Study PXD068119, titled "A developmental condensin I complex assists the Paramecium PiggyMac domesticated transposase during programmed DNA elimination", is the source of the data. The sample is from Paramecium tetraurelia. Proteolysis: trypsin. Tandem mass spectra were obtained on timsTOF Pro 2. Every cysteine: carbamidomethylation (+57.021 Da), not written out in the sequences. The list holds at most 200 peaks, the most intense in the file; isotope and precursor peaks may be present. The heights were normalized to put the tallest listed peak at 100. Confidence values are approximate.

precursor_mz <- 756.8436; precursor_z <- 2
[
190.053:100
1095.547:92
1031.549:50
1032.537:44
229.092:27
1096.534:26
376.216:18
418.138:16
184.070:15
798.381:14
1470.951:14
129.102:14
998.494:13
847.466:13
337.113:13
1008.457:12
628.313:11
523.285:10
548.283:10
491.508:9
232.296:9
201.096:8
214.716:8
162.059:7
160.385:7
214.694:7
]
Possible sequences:
  [+42.0106]-M[+15.9949]NNPSIM[+15.9949]QFTQK (near certain)
Calculated monoisotopic mass: 1511.6749 Da
Precursor mass error: -1.5 ppm
Share of listed intensity explained: 69%
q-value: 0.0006
Neutral mass: 1511.673 Da
Residues whose order the peaks leave open: S5-I6, M7-Q8, T10-K12
Assignments: 129.102 = y1-H2O | 162.059 = a1 | 190.053 = b1 | 201.096 = NN-CO internal | 229.092 = NN internal | 376.216 = y3 | 418.138 = b3 | 523.285 = y4 | 548.283 = y9²⁺ | 798.381 = y6 | 847.466 = y7-CH4SO | 998.494 = y8 | 1031.549 = y9-CH4SO | 1095.547 = y9